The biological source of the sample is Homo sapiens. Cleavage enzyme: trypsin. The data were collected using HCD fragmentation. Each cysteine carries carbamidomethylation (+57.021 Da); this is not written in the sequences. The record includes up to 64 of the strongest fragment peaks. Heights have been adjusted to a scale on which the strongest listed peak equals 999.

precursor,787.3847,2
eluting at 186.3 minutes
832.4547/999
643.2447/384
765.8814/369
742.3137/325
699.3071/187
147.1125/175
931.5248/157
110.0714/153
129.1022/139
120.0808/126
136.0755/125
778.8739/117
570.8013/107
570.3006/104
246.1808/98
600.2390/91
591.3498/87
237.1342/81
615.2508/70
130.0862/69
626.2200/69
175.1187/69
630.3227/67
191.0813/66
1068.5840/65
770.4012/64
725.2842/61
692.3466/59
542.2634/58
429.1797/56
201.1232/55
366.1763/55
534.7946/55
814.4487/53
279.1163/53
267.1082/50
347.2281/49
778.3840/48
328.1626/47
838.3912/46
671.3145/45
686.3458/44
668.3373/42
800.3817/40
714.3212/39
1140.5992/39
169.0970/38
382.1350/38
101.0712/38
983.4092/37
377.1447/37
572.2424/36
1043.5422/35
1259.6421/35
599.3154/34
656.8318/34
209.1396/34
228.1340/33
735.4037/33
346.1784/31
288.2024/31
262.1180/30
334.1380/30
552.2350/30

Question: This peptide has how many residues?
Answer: A total of 14 residues.

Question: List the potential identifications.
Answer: {"(+43.01)-FADEHVPGSPFTVK": "99%"}

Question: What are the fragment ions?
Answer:
imm(H) 110.0714
imm(F) 120.0808
y1-H2O 129.1022
y1-NH3 130.0862
y1 147.1125
b1 191.0813
internal-TV 201.1232
internal-HV-CO 209.1396
internal-HV 237.1342
y2 246.1808
b2 262.1180
internal-EH 267.1082
internal-PFT-H2O 328.1626
internal-PFT 346.1784
y3 347.2281
internal-EHV 366.1763
b3 377.1447
internal-DEH 382.1350
y10(2+) 534.7946
y5 591.3498
y11(2+) 599.3154
a5 615.2508
b5 643.2447
y12(2+) 656.8318
y13(2+) 692.3466
a6 714.3212
y7 735.4037
b6 742.3137
prec-H2O(2+) 778.3840
prec-NH3(2+) 778.8739
y8-H2O 814.4487
y8 832.4547
y9 931.5248
y10 1068.5840

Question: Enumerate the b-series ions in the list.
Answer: b1, b2, b3, b5 and b6.